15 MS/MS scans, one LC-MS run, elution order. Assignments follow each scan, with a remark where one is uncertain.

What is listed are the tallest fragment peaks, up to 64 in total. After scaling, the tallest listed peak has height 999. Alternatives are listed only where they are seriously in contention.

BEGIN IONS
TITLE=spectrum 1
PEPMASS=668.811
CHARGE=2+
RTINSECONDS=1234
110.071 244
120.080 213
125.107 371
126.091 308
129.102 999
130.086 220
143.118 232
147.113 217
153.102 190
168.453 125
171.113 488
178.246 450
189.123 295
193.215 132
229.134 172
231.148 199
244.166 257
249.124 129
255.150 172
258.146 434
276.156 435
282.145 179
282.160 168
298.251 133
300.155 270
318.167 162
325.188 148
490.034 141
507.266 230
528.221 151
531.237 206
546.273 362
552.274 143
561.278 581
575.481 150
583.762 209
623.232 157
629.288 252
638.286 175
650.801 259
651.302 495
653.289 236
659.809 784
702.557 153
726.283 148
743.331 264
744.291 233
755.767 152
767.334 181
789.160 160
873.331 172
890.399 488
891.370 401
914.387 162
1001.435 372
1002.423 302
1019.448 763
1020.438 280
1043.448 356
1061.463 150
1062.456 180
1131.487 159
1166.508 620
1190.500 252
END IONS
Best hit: [+42.0106]-KFEFNHTDEK, strong, 90%
Modified residues: acetylation on the N-terminus
Bonds covered: 7 of 9
Annotated peaks: y1 at 147.113, y2 at 276.156, y5 at 629.288, y6 at 743.331, y7 at 890.399, y8 at 1019.448, y9 at 1166.508, y9^2 at 583.762, b1 at 171.113, b8 at 1061.463, b8^2 at 531.237, b9 at 1190.500, y1-18 at 129.102, y1-17 at 130.086, y2-18 at 258.146, y8-18 at 1001.435, y8-17 at 1002.423, b8-18 at 1043.448, a1 at 143.118, prec-18^2 at 659.809, int(EFNH) at 528.221, H immonium at 110.071, F immonium at 120.080

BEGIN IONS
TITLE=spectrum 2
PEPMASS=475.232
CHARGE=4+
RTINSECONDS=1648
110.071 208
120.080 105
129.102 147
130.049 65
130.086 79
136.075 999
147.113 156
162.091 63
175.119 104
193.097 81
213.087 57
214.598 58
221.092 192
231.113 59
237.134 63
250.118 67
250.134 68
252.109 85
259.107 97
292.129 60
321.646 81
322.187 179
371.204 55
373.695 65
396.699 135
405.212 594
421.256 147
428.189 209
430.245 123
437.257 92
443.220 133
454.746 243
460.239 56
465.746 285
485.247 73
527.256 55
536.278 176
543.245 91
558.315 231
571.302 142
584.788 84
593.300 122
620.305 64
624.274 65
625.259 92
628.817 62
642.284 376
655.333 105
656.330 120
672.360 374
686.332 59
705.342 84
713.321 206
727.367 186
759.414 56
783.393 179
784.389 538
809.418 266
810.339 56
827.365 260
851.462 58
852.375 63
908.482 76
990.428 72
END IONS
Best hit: [+42.0106]-DNRVDANYVHNHVFR, moderate, 70% or other, very weak, 30%
Annotated peaks: y1 at 175.119, y2 at 322.187, y3 at 421.256, y4 at 558.315, y5 at 672.360, y6 at 809.418, y6^2 at 405.212, y7 at 908.482, y7^2 at 454.746, y8^2 at 536.278, y9^2 at 593.300, y10^2 at 628.817, y11^2 at 686.332, b3 at 428.189, b3^2 at 214.598, b4 at 527.256, b5 at 642.284, b5^2 at 321.646, b6 at 713.321, b7 at 827.365, b8 at 990.428, y5-17 at 655.333, y6-17^2 at 396.699, y9-17^2 at 584.788, y10-17^2 at 620.305, b5-18 at 624.274, b5-17 at 625.259, b7-17 at 810.339, a1 at 130.049, int(VH) at 237.134, int(HN) at 252.109, int(RVD) at 371.204, int(NRVD) at 485.247, H immonium at 110.071, F immonium at 120.080, Y immonium at 136.075

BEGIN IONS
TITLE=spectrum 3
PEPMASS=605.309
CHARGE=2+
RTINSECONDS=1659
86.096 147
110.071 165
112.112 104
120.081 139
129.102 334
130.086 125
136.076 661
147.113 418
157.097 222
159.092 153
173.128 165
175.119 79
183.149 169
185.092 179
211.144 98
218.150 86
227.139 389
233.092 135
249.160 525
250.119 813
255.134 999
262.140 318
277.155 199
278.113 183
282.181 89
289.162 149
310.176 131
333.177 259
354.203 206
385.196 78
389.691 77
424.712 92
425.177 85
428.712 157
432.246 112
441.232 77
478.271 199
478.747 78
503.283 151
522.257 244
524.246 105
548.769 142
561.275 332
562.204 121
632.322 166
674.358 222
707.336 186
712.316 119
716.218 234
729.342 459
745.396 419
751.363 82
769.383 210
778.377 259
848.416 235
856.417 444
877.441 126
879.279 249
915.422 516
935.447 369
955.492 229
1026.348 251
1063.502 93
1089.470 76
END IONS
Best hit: [+26.0157]-IDVSHEAVADK, moderate, 75% or other, very weak, 25%
Annotated peaks: y1 at 147.113, y2 at 262.140, y3 at 333.177, y4 at 432.246, y5 at 503.283, y6 at 632.322, y7 at 769.383, y7^2 at 385.196, y8 at 856.417, y8^2 at 428.712, y9 at 955.492, b2 at 255.134, b3 at 354.203, b4 at 441.232, b6 at 707.336, b7 at 778.377, b7^2 at 389.691, b8 at 877.441, b10 at 1063.502, y1-18 at 129.102, y1-17 at 130.086, a1 at 112.112, a2 at 227.139, int(SHEA) at 425.177, L/I immonium at 86.096, H immonium at 110.071

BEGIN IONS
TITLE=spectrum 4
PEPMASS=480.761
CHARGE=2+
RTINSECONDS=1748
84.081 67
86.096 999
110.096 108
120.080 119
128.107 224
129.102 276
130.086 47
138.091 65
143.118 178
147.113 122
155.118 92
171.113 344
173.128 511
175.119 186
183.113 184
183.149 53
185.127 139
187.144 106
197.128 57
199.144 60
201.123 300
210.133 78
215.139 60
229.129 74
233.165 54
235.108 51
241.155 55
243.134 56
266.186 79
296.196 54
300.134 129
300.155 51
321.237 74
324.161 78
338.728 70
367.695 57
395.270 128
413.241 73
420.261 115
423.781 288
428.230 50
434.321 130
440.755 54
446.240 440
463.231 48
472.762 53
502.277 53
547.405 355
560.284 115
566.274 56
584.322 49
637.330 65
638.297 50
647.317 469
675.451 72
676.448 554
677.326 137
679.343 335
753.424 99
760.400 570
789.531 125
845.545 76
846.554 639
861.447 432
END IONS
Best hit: VTLSNPW[+15.9949]K, moderate, 70% or other, very weak, 30%
Annotated peaks: y1 at 147.113, y3 at 446.240, y4 at 560.284, y5 at 647.317, y5^2 at 324.161, y6 at 760.400, y7 at 861.447, b2 at 201.123, y1-18 at 129.102, y1-17 at 130.086, y3-18 at 428.230, b2-18 at 183.113, b3-18 at 296.196, a2 at 173.128, K-17 immonium at 84.081, L/I immonium at 86.096

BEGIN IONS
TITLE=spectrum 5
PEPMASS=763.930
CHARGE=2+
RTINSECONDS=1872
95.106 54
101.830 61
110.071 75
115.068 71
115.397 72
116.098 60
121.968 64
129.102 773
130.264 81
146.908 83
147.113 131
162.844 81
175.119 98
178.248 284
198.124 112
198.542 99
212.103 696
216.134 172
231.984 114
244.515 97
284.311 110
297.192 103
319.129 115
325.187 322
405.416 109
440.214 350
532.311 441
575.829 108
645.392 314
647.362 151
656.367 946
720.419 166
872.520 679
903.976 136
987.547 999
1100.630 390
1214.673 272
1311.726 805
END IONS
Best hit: SKPNIDGGLIGGASLK, very strong, 99%
Modified residues: none
Bonds covered: 9 of 15
From protein: Triosephosphate isomerase (tpiA, A0A2M8TS90)
Protein positions: 678-693
Annotated peaks: y1 at 147.113, y6 at 532.311, y7 at 645.392, y10 at 872.520, y11 at 987.547, y12 at 1100.630, y13 at 1214.673, y14 at 1311.726, y14^2 at 656.367, y15^2 at 720.419, b2 at 216.134, y1-18 at 129.102, y14-18^2 at 647.362, b2-18 at 198.124, int(PN) at 212.103, int(PNI) at 325.187, int(PNID) at 440.214

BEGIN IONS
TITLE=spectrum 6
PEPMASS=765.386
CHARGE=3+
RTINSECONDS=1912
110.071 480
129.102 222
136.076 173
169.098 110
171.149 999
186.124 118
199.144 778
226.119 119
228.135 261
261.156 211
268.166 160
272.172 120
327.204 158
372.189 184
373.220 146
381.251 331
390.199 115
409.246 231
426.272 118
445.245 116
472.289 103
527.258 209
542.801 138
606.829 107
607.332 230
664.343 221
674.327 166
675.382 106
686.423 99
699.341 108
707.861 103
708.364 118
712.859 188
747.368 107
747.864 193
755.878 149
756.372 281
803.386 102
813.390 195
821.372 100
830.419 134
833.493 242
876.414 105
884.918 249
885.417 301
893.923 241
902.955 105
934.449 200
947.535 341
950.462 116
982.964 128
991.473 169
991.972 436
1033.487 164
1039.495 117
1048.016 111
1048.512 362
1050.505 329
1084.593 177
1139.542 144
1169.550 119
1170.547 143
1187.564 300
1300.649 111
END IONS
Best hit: VVIN[-17.0265]VYEGHLHGYGVFHENK, moderate, 65% or other, very weak, 35%
Annotated peaks: y2 at 261.156, y3 at 390.199, y4 at 527.258, y5 at 674.327, y7 at 830.419, y9 at 1050.505, y10 at 1187.564, y11 at 1300.649, y13^2 at 747.864, y15^2 at 893.923, y17^2 at 991.972, y18^2 at 1048.512, y18^3 at 699.341, b2 at 199.144, b4 at 409.246, y1-18 at 129.102, y3-18 at 372.189, y6-17 at 756.372, y7-17 at 813.390, y10-18 at 1169.550, y10-17 at 1170.547, y14-18^2 at 803.386, y15-18^2 at 884.918, y15-17^2 at 885.417, y16-18^2 at 934.449, y17-18^2 at 982.964, y18-18^2 at 1039.495, a2 at 171.149, a4 at 381.251, H immonium at 110.071, Y immonium at 136.076

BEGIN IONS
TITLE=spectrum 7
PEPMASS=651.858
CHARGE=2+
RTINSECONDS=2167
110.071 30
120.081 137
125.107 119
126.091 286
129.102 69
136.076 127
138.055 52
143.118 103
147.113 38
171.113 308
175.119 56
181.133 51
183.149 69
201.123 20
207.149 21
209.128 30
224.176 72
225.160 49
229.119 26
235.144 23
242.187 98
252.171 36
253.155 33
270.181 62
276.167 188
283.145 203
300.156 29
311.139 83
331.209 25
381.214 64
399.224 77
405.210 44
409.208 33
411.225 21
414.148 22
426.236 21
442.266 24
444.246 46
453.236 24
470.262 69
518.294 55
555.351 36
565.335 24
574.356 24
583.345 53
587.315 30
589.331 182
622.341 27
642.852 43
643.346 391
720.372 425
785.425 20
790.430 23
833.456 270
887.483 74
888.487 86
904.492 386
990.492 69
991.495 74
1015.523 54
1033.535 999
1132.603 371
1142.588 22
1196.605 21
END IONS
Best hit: [+42.0106]-KVEAIMAIETR, strong, 90%
Modified residues: acetylation on the N-terminus
Bonds covered: 10 of 10
Annotated peaks: y1 at 175.119, y2 at 276.167, y3 at 405.210, y4 at 518.294, y5 at 589.331, y6 at 720.372, y7 at 833.456, y8 at 904.492, y9 at 1033.535, y10 at 1132.603, b1 at 171.113, b2 at 270.181, b3 at 399.224, b4 at 470.262, b5 at 583.345, b7 at 785.425, y9-18 at 1015.523, b2-18 at 252.171, b2-17 at 253.155, b3-18 at 381.214, b4-17 at 453.236, b5-18 at 565.335, a1 at 143.118, a2 at 242.187, a4 at 442.266, a5 at 555.351, prec-18^2 at 642.852, prec-17^2 at 643.346, int(VE-28) at 201.123, int(VE) at 229.119, int(VEA) at 300.156

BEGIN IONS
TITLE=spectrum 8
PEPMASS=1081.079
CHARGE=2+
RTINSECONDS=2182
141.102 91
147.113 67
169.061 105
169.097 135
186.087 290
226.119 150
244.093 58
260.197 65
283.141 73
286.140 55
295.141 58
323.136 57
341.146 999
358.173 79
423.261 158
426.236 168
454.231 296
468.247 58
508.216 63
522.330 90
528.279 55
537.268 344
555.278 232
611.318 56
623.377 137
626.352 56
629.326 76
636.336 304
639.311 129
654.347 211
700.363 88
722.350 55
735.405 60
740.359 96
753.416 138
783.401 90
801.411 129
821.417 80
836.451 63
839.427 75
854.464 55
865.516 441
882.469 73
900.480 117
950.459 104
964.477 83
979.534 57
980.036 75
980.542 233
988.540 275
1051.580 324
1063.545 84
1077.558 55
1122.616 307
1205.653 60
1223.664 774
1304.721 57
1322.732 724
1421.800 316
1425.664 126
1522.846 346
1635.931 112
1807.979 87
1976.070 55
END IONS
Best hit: GQPAGDLTVVTAADGK[+57.0215]TVYLK, moderate, 75% or other, very weak, 25%
Annotated peaks: y1 at 147.113, y2 at 260.197, y3 at 423.261, y4 at 522.330, y5 at 623.377, y7 at 865.516, y8 at 980.542, y9 at 1051.580, y10 at 1122.616, y11 at 1223.664, y12 at 1322.732, y13 at 1421.800, y14 at 1522.846, y15 at 1635.931, y17 at 1807.979, y19 at 1976.070, y19^2 at 988.540, b2 at 186.087, b3 at 283.141, b7 at 639.311, b8 at 740.359, b9 at 839.427, y11-18 at 1205.653, y12-18 at 1304.721, y14-17^2 at 753.416, y19-18^2 at 979.534, b2-17 at 169.061, b6-18 at 508.216, b8-18 at 722.350, b9-18 at 821.417, a7 at 611.318, int(PA-28) at 141.102, int(PA) at 169.097, int(QP) at 226.119, int(AGD) at 244.093, int(GDL) at 286.140, int(PAGD) at 341.146, int(DGK[+57.0215]) at 358.173, int(PAGDL) at 454.231, int(PAGDLT) at 555.278, y19-18^2+i at 980.036

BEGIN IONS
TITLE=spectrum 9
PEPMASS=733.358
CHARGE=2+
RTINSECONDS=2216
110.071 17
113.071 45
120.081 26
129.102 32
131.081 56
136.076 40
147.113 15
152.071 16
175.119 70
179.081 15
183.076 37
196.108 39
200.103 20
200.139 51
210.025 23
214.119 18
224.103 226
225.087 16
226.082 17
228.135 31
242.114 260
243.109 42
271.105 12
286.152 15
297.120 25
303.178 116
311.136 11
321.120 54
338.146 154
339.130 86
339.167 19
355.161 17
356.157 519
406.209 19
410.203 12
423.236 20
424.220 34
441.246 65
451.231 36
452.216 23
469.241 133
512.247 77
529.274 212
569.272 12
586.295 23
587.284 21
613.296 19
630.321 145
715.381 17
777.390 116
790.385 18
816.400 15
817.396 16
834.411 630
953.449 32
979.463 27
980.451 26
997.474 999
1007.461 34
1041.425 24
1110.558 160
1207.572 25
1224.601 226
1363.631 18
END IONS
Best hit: [+42.0106]-AQNIYGFTPEQR, moderate, 70% or other, very weak, 30%
Annotated peaks: y1 at 175.119, y2 at 303.178, y4 at 529.274, y5 at 630.321, y6 at 777.390, y7 at 834.411, y8 at 997.474, y9 at 1110.558, y10 at 1224.601, b2 at 242.114, b3 at 356.157, b4 at 469.241, y2-17 at 286.152, y4-17 at 512.247, y5-17 at 613.296, y7-18 at 816.400, y8-18 at 979.463, y8-17 at 980.451, y10-17 at 1207.572, b2-18 at 224.103, b2-17 at 225.087, b3-18 at 338.146, b3-17 at 339.130, b4-18 at 451.231, b4-17 at 452.216, a2 at 214.119, a4 at 441.246, int(NI-28) at 200.139, int(NI) at 228.135, int(QN) at 243.109, int(PEQ) at 355.161, F immonium at 120.081, Y immonium at 136.076, y7-18+i at 817.396

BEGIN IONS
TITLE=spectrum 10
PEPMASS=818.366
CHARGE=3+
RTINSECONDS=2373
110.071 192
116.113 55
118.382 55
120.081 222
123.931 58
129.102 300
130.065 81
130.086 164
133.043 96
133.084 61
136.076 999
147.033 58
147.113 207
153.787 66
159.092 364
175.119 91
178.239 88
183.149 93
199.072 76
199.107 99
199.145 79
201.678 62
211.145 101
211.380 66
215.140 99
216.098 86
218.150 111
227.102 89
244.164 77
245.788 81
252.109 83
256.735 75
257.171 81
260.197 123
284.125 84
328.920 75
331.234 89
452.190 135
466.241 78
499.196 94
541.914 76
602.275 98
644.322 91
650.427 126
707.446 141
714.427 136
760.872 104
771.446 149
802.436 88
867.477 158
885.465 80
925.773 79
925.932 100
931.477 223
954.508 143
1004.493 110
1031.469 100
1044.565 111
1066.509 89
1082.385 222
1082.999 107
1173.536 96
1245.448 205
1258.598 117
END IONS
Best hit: NHEAPEDC[+57.0215]EYYLC[+57.0215]GPPM[+15.9949]LIK at M+1, strong, 85% or other, very weak, 15%
Modified residues: carbamidomethylation on C8, carbamidomethylation on C13 and oxidation on M17
Bonds covered: 10 of 19
From protein: Na(+)-translocating NADH-quinone reductase subunit F (nqrF, A0A2A6EE71)
Protein positions: 381-400
Annotated peaks: y1 at 147.113, y2 at 260.197, y6 at 714.427, y7 at 771.446, y8 at 931.477, y8^2 at 466.241, y9 at 1044.565, b2 at 252.109, b4 at 452.190, b9 at 1082.385, b10 at 1245.448, y1-18 at 129.102, y1-17 at 130.086, y6-64 at 650.427, y7-64 at 707.446, y8-64 at 867.477, H immonium at 110.071, C(cam) immonium at 133.043, Y immonium at 136.076

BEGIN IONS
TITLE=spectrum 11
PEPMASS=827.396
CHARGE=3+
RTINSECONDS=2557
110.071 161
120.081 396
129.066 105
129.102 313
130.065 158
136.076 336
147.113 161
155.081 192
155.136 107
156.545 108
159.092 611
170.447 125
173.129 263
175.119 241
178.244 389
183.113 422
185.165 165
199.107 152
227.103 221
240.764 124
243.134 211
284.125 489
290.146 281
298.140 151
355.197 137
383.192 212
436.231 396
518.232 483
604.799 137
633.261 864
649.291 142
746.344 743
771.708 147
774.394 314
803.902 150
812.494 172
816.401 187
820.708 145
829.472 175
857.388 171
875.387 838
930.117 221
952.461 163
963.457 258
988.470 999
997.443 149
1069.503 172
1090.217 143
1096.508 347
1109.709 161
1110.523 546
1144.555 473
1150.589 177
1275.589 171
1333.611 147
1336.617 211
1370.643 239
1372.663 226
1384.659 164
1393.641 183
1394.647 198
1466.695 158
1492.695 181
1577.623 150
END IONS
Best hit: LNHAPEATDFPEGIIELN[+0.9840]NNDR, strong, 85% or other, very weak, 15%
Modified residues: deamidation on N18
Bonds covered: 9 of 21
From protein: Peptidase (CTM50_06560, A0A2D3NEK4)
Protein positions: 650-671
Annotated peaks: y1 at 175.119, y2 at 290.146, y4 at 518.232, y5 at 633.261, y6 at 746.344, y7 at 875.387, y8 at 988.470, b4 at 436.231, b10 at 1096.508, b14 at 1492.695, b8-18 at 816.401, int(PEG) at 284.125, int(APE) at 298.140, H immonium at 110.071, F immonium at 120.081

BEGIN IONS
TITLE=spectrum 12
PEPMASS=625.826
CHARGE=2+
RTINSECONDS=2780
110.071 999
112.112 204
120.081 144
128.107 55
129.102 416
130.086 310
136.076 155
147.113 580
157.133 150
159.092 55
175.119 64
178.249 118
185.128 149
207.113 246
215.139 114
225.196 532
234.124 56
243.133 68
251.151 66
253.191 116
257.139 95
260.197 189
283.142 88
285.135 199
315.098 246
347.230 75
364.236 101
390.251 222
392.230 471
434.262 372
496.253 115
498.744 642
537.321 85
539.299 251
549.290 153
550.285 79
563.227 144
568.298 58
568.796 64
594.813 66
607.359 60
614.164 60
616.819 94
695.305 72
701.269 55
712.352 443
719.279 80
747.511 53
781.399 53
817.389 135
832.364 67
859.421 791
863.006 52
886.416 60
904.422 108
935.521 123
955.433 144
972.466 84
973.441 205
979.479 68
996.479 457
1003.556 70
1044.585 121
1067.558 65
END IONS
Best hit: [+27.9949]-LLHFYDSSIK, strong, 90%
Modified residues: formylation on the N-terminus
Bonds covered: 8 of 9
Annotated peaks: y1 at 147.113, y2 at 260.197, y3 at 347.230, y4 at 434.262, y5 at 549.290, y6 at 712.352, y7 at 859.421, y8 at 996.479, y8^2 at 498.744, b3 at 392.230, b4 at 539.299, b6 at 817.389, b7 at 904.422, y1-18 at 129.102, y1-17 at 130.086, b7-18 at 886.416, b8-18 at 973.441, a3 at 364.236, prec-18^2 at 616.819, int(LH) at 251.151, int(HF-28) at 257.139, int(HF) at 285.135, int(HFYD) at 563.227, H immonium at 110.071, F immonium at 120.081, Y immonium at 136.076

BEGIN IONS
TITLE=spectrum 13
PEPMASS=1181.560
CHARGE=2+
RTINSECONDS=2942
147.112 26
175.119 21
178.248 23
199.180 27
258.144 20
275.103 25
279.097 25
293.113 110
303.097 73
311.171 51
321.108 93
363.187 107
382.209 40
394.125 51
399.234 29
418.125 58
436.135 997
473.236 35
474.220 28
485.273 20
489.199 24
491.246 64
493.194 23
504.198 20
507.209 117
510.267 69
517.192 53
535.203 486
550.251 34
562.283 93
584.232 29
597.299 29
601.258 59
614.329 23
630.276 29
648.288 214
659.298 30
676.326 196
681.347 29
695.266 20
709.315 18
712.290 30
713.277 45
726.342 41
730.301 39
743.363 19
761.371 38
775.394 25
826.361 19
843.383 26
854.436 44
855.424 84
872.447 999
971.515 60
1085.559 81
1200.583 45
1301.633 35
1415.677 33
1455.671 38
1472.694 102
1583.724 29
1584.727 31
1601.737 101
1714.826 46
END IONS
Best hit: [+42.0106]-DYDVLIEGNTDNVPVNAQSEK, moderate, 80% or other, very weak, 20%
Annotated peaks: y1 at 147.112, y3 at 363.187, y4 at 491.246, y5 at 562.283, y6 at 676.326, y7 at 775.394, y8 at 872.447, y9 at 971.515, y10 at 1085.559, y11 at 1200.583, y12 at 1301.633, y13 at 1415.677, y14 at 1472.694, y15 at 1601.737, y16 at 1714.826, b2 at 321.108, b3 at 436.135, b4 at 535.203, b5 at 648.288, b6 at 761.371, y2-18 at 258.144, y4-18 at 473.236, y4-17 at 474.220, y6-17 at 659.298, y8-18 at 854.436, y8-17 at 855.424, y14-17 at 1455.671, y15-18 at 1583.724, y15-17 at 1584.727, b2-18 at 303.097, b3-18 at 418.125, b4-18 at 517.192, b5-18 at 630.276, b6-18 at 743.363, a2 at 293.113, a4 at 507.209, int(YD) at 279.097, int(NVP) at 311.171, int(PVNA) at 382.209, int(PVNAQ) at 510.267, int(PVNAQS) at 597.299

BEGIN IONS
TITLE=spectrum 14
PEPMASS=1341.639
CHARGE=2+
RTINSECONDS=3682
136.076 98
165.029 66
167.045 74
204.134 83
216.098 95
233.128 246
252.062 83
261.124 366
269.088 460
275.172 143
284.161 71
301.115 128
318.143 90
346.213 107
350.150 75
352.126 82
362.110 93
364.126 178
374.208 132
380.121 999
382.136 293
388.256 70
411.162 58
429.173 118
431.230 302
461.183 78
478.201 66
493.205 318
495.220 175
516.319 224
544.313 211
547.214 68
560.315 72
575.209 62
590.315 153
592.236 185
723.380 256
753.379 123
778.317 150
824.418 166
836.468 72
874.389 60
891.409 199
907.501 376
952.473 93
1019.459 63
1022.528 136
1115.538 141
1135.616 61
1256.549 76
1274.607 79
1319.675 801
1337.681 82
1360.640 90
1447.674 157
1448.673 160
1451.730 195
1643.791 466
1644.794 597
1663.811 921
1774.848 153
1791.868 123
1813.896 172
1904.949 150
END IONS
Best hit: DGQQYWLQPDNW[+15.9949]LDAIYSNALR, weak, 45% or DGQQYWLQPDNW[+15.9949]IDAIYSNALR, weak, 45%
The sequence fits with Ile and with Leu.
Annotated peaks (top candidate): y5 at 560.315, y6 at 723.380, y7 at 836.468, y8 at 907.501, y9 at 1022.528, y10 at 1135.616, y11 at 1337.681, y12 at 1451.730, y14 at 1663.811, y15 at 1791.868, y16 at 1904.949, b3 at 301.115, b4 at 429.173, b5 at 592.236, b6 at 778.317, b7 at 891.409, b8 at 1019.459, y11-18 at 1319.675, y15-17 at 1774.848, b4-18 at 411.162, b5-17 at 575.209, Y immonium at 136.076

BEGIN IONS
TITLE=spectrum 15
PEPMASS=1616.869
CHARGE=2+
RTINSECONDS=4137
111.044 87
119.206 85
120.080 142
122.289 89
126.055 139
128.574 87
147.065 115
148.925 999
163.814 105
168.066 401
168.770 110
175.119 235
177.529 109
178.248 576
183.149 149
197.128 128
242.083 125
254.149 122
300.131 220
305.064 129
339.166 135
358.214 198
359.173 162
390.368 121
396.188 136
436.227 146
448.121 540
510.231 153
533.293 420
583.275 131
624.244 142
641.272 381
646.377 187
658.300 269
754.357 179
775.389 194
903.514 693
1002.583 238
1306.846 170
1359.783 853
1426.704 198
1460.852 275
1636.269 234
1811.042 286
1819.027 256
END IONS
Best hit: GNQLNMIGGTLNSLSGTLTPLFVGSLIGEVTK at M+1, strong, 90%
Modified residues: none
Bonds covered: 8 of 31
Annotated peaks: y5 at 533.293, y6 at 646.377, y9 at 903.514, y10 at 1002.583, y13 at 1359.783, y18 at 1819.027, b3 at 300.131, b6 at 658.300, b4-17 at 396.188, b5-17 at 510.231, b6-17 at 641.272, b7-17 at 754.357, int(PLF) at 358.214, int(LNM) at 359.173, F immonium at 120.080

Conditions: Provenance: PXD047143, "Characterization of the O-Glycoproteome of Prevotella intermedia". The sample was obtained from Prevotella intermedia ATCC 25611 = DSM 20706. Sample details: strain: ATCC 25611. Proteins were proteolysed with trypsin. The instrument was Orbitrap Fusion Lumos.